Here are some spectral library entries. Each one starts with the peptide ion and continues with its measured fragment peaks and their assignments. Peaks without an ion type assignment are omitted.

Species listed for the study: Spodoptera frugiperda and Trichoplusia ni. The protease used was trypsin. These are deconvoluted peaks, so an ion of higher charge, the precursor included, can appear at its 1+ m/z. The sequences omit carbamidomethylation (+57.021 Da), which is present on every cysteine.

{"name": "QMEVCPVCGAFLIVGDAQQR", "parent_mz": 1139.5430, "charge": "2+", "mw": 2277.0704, "peaks": {"1630.8357": [100, "y15"],"502.2735": [69, "y4"],"389.1484": [47, "b3"],"1434.7147": [46, "y13"],"773.3903": [45, "y7"],"674.3218": [42, "y6"],"1274.6877": [39, "y12"],"1790.8687": [33, "y16"],"372.1207": [33, "b3-NH3"],"886.4734": [31, "y8"],"357.1590": [30, "int. VCP"],"260.1067": [29, "b2"],"371.1386": [25, "b3-H2O"],"999.5588": [23, "y9"],"1146.6271": [23, "y10"],"175.1191": [22, "y1"],"471.1915": [20, "b4-NH3"],"243.0796": [19, "b2-NH3"],"488.2163": [16, "b4"],"133.0432": [16, "immonium C(cam)"],"289.0966": [14, "int. CGA"],"470.2069": [13, "b4-H2O"],"242.0959": [13, "b2-H2O"],"169.1334": [11, "int. PV-CO"],"232.1118": [11, "a2"],"1217.6628": [11, "y11"],"1533.7881": [8, "y14"],"632.2904": [8, "int. PVCGAF"],"485.2155": [8, "int. PVCGA"],"197.1284": [7, "int. PV"],"229.1176": [6, "int. EV"],"631.2234": [6, "b5-NH3"],"431.2383": [5, "y3"],"303.1772": [5, "y2"],"120.0812": [5, "immonium F"],"286.1515": [4, "y2-NH3"],"201.1229": [4, "int. EV-CO"]}}
Match confidence: 99%

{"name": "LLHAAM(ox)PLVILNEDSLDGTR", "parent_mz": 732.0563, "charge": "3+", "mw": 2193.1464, "peaks": {"653.3440": [100, "b6"],"333.1882": [74, "y3"],"1006.4432": [66, "y9"],"962.5516": [63, "b9"],"835.4866": [60, "a8"],"863.4826": [56, "b8"],"175.1193": [48, "y1"],"750.3975": [44, "b7"],"648.3326": [37, "y6"],"1119.5298": [33, "y10"],"183.1495": [32, "int. PL-CO"],"110.0717": [30, "immonium H"],"763.3565": [30, "y7"],"1232.6147": [27, "y11"],"589.3464": [23, "b6-CH4SO"],"892.4012": [22, "y8"],"211.1444": [16, "int. PL"],"199.1806": [15, "a2"],"989.4141": [15, "y9-NH3"],"1075.6387": [14, "b10"],"448.2178": [13, "y4"],"228.1341": [12, "int. LN"],"310.2121": [11, "int. PLV"],"898.5560": [10, "b9-CH4SO"],"1102.5089": [9, "y10-NH3"]}}
Match confidence: 99%

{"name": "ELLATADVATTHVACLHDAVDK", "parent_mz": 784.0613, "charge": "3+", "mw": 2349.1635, "peaks": {"215.1392": [100, "a2"],"243.1341": [67, "b2"],"338.2079": [30, "b3-H2O"],"1028.4828": [26, "y9"],"1537.7415": [24, "y14"],"1264.6107": [23, "y11"],"1923.9229": [23, "y18"],"1636.8068": [17, "y15"],"225.1235": [17, "b2-H2O"],"288.1190": [16, "int. TAD"],"1466.7057": [16, "y13"],"432.2458": [16, "y4"],"262.1400": [16, "y2"],"1822.8756": [15, "y17"],"1127.5507": [15, "y10"],"356.2179": [15, "b3"],"1994.9598": [15, "y19"],"173.0923": [15, "int. AT"],"1751.8367": [14, "y16"],"110.0717": [13, "immonium H"],"547.2725": [11, "y5"],"185.1287": [9, "int. LA"],"957.4454": [9, "y8"],"359.1553": [9, "int. ATAD"],"2108.0415": [9, "y20"],"147.1129": [8, "y1"],"1365.6597": [8, "y12"],"286.1398": [8, "int. ADV"],"157.1337": [7, "int. LA-CO"],"145.0973": [7, "int. AT-CO"],"268.1658": [7, "int. LAT-H2O"],"361.2083": [6, "y3"],"1976.9509": [6, "y19-H2O"],"286.1761": [5, "int. LAT"],"129.1025": [5, "y1-H2O"],"1734.8268": [5, "y16-NH3"],"409.2471": [5, "b4-H2O"],"1905.9169": [5, "y18-H2O"],"387.1870": [5, "int. TADV"],"155.0816": [4, "int. AT-H2O"]}}
Match confidence: 99%

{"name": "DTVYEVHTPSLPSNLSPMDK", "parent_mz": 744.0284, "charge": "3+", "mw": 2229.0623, "peaks": {"490.2339": [100, "y4"],"298.1387": [92, "b3-H2O"],"988.4771": [87, "y9"],"110.0716": [73, "immonium H"],"147.1129": [72, "y1"],"189.0871": [61, "a2"],"217.0820": [61, "b2"],"395.2300": [53, "int. PSLP"],"199.0716": [51, "b2-H2O"],"129.1025": [48, "y1-H2O"],"262.1388": [47, "y2"],"577.2654": [42, "y5"],"130.0865": [37, "y1-NH3"],"136.0758": [37, "immonium Y"],"392.1785": [35, "int. VYE"],"891.4241": [28, "y8"],"1285.6458": [26, "y12"],"945.4293": [23, "b8"],"316.1514": [17, "b3"],"804.3901": [16, "y7"]}}
Match confidence: 99%

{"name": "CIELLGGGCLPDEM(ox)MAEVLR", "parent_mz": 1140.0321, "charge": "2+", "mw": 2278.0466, "peaks": {"403.1642": [100, "b3"],"246.1268": [64, "a2"],"1586.7275": [57, "y15-CH4SO"],"274.1217": [55, "b2"],"1142.5491": [53, "y10-CH4SO"],"1206.5479": [34, "y10"],"516.2490": [32, "b4"],"175.1189": [23, "y1"],"1650.7321": [22, "y15"],"1529.7100": [17, "y14-CH4SO"],"930.4695": [17, "y8-CH4SO"],"1699.8119": [16, "y16-CH4SO"],"133.0429": [15, "a1"],"243.1334": [13, "int. IE"],"1472.6862": [12, "y13-CH4SO"],"288.2027": [12, "y2"],"387.2700": [10, "y3"],"1255.6337": [10, "y11-CH4SO"],"356.2182": [8, "int. IEL"],"488.2540": [7, "a4"],"718.3915": [7, "y6"],"1055.5085": [6, "b10-H2O"],"215.1389": [6, "int. IE-CO"],"587.3525": [5, "y5"],"385.1526": [5, "b3-H2O"],"994.4672": [5, "y8"],"331.1437": [5, "int. GCL"],"629.3322": [5, "b5"],"275.0808": [4, "int. GGC"],"211.1437": [4, "int. LP"],"375.1705": [4, "a3"],"338.2057": [4, "int. IEL-H2O"],"498.2376": [4, "b4-H2O"],"1812.8920": [4, "y17-CH4SO"]}}
Match confidence: 95%